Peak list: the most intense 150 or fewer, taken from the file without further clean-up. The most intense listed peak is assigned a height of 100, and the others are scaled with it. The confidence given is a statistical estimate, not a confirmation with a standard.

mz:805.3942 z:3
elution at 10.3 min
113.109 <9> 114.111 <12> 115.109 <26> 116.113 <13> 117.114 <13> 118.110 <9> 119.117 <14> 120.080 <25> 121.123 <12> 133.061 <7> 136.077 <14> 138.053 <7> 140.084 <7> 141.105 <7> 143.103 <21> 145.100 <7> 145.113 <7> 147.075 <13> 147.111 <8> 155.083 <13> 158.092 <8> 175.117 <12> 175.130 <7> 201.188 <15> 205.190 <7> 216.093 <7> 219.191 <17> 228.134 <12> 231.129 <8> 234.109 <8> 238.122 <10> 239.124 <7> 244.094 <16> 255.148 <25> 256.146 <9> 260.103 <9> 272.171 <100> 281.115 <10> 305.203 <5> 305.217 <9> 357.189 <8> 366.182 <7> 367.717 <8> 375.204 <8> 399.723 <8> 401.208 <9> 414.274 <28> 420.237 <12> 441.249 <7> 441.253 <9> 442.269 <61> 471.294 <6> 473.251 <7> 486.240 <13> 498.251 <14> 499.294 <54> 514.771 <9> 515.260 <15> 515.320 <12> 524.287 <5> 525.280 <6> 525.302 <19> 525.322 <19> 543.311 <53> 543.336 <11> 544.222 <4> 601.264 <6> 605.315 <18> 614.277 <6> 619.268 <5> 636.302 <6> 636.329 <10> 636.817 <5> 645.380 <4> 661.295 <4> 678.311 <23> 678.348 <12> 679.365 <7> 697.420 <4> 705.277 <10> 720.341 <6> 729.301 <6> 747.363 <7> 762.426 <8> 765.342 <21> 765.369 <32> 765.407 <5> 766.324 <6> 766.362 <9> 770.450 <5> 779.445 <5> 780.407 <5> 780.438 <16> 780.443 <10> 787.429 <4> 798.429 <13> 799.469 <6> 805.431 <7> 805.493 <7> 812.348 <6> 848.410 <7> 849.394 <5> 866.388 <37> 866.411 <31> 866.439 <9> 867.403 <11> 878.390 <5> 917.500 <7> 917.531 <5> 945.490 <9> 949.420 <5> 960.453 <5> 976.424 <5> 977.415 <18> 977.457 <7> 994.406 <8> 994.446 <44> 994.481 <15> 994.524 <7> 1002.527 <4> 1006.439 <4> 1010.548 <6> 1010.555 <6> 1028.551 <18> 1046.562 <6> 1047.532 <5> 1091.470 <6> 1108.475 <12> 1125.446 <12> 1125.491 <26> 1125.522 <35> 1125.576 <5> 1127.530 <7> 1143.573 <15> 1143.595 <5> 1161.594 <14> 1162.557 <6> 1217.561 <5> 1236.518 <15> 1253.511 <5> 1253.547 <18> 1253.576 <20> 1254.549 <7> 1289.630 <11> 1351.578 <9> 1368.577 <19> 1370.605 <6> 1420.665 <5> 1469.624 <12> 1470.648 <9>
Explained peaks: y1 = 175.12, y2 = 272.17, y3 = 401.21, y4 = 515.26, y5 = 678.31, y6 = 765.34, y7 = 866.41, y8 = 994.45, y9 = 1125.49, y11 = 1368.58, y12 = 1469.62, b1 = 442.27, b2 = 543.31, b5 = 798.43, b5++ = 399.72, b6 = 945.49, b6++ = 473.25, b7 = 1046.56, b9 = 1289.63, b10 = 1420.67, y1-NH3 = 158.09, y2-NH3 = 255.15, y5-NH3 = 661.30, y8-H2O = 976.42, y8-NH3 = 977.42, y9-NH3 = 1108.48, y10-H2O = 1236.52, y10-NH3++ = 619.27, y11-NH3 = 1351.58, b2-H2O = 525.30, b4-H2O = 679.37, b5-H2O = 780.44, b7-H2O = 1028.55, b7-H2O++ = 514.77, b8-NH3 = 1143.57, b9-H2O++ = 636.33, b9-NH3++ = 636.82, b11-NH3++ = 766.36, a1 = 414.27, a2 = 515.32, int(MQ) = 260.10, imm. Y = 136.08, reporter ion = 113.11, reporter ion = 114.11, reporter ion = 115.11, reporter ion = 116.11, reporter ion = 117.11, reporter ion = 118.11, reporter ion = 119.12
Putative IDs:
* (itraq8)-HTPGTFTNEMQTSYNEPR (99%)
PTMs: an iTRAQ 8-plex tag on the N-terminus | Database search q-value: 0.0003 | Source protein: Small ribosomal subunit protein uS2 (Ahy_A02g009225, A0A445EGE9) | Taxon: Arachis hypogaea | Measured neutral mass: 2413.161 Da | Residues whose order the peaks leave open: P3-T5, N8-E9

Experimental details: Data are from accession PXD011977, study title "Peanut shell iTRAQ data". Species of origin: Arachis hypogaea. Protease: trypsin. Mass spectrometer: TripleTOF 5600.